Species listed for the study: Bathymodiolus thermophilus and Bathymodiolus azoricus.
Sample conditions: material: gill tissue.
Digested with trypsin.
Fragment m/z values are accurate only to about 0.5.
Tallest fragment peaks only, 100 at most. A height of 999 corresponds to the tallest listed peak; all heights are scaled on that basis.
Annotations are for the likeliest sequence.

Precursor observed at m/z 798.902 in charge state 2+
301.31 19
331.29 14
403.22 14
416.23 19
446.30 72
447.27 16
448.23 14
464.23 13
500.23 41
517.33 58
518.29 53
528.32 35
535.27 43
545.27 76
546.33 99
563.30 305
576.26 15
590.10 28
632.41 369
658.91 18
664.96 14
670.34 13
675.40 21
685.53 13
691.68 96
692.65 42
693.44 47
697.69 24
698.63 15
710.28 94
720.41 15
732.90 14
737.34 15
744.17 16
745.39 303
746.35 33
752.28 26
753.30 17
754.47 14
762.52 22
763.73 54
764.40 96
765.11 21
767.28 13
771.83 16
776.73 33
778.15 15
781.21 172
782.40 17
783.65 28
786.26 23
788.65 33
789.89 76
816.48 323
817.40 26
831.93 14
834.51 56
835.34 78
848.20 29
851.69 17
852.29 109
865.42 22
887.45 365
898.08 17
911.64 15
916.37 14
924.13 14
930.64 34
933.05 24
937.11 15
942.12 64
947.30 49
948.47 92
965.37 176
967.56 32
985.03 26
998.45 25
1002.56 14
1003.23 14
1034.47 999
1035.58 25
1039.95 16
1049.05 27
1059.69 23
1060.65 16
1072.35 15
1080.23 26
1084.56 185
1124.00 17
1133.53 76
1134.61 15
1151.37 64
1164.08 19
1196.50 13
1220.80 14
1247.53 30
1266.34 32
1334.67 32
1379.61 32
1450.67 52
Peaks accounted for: y4 (446.30) | y5 +A (517.33) | y6 +D (632.41) | y7 +I (745.39) | y8 +A (816.48) | y9 +A (887.45) | y10 +F (1034.47) | y12 +NV (1247.53) | y13 +S (1334.67) | b5 (563.30) | b6 +F (710.28) | b7 +A (781.21) | b8 +A (852.29) | b9 +I (965.37) | b11 +DA (1151.37) | b12 +D (1266.34) | b13 +I (1379.61) | b14 +A (1450.67) | y5-NH3 (500.23) | b5-H2O (545.27) | b5-NH3 (546.33) | b6-NH3 (693.44) | b7-NH3 (764.40) | b8-NH3 (835.34) | b9-H2O (947.30) | b9-NH3 (948.47) | a5 (535.27) | parent-H2O++ (789.89) | y4 M+1 (447.27) | y7 M+1 (746.35) | b7 M+1 (782.40) | y8 M+1 (817.40) | y10 M+1 (1035.58)
Proposed sequence: FDSNVFAAIDADIAK - 99%
PTMs: none
Observed mass: 1595.789 Da